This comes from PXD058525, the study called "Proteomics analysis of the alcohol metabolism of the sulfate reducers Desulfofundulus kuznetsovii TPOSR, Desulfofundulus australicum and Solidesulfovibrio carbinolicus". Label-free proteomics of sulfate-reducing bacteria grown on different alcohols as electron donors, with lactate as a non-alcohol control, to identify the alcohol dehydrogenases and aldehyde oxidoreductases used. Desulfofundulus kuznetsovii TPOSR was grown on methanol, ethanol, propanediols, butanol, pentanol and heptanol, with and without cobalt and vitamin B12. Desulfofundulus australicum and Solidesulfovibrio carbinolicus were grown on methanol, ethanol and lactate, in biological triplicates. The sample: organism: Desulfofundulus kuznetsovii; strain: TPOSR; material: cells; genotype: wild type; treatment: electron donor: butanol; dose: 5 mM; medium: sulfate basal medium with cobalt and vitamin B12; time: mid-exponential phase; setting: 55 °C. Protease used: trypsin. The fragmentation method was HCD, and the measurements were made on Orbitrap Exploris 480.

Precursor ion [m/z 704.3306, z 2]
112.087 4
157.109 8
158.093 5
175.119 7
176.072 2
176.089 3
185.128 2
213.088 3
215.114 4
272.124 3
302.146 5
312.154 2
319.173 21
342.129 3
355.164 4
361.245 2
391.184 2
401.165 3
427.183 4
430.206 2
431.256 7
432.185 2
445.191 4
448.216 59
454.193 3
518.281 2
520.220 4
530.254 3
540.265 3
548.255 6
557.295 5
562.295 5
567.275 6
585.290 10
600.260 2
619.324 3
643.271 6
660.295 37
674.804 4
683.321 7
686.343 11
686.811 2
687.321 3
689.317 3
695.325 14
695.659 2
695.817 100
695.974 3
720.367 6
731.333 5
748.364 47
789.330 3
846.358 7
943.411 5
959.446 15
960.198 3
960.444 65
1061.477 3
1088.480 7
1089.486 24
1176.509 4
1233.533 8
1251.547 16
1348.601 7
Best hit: RYELGEPDESGR 99%
Error: +2.9 ppm
Bonds covered: 10 of 11
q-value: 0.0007
Precursor neutral mass: 1406.647 Da
Annotation:
112.087 4 immonium R-NH3
157.109 8 y(1)-H2O
158.093 5 y(1)-NH3
175.119 7 y(1)
176.072 2 ?
176.089 3 ?
185.128 2 ?
213.088 3 int(PD)
215.114 4 y(2)-NH3
272.124 3 ?
302.146 5 y(3)-NH3
312.154 2 ?
319.173 21 y(3)
342.129 3 int(EPD)
355.164 4 ?
361.245 2 ?
391.184 2 ?
401.165 3 ?
427.183 4 ?
430.206 2 y(4)-H2O
431.256 7 ?
432.185 2 b(3)-NH3
445.191 4 ?
448.216 59 y(4)
454.193 3 ?
518.281 2 ?
520.220 4 ?
530.254 3 ?
540.265 3 ?
548.255 6 ?
557.295 5 ?
562.295 5 b(4)
567.275 6 ?
585.290 10 ?
600.260 2 ?
619.324 3 b(5)
643.271 6 y(6)-NH3
660.295 37 y(6)
674.804 4 ?
683.321 7 ?
686.343 11 ?
686.811 2 ?
687.321 3 ?
689.317 3 ?
695.325 14 prec-H2O²⁺
695.659 2 ?
695.817 100 prec-NH3²⁺
695.974 3 ?
720.367 6 a(6)
731.333 5 b(6)-NH3
748.364 47 b(6)
789.330 3 y(7)
846.358 7 y(8)
943.411 5 b(8)-NH3
959.446 15 y(9)
960.198 3 ?
960.444 65 b(8)
1061.477 3 ?
1088.480 7 y(10)
1089.486 24 b(9)
1176.509 4 b(10)
1233.533 8 b(11)
1251.547 16 y(11)
1348.601 7 ?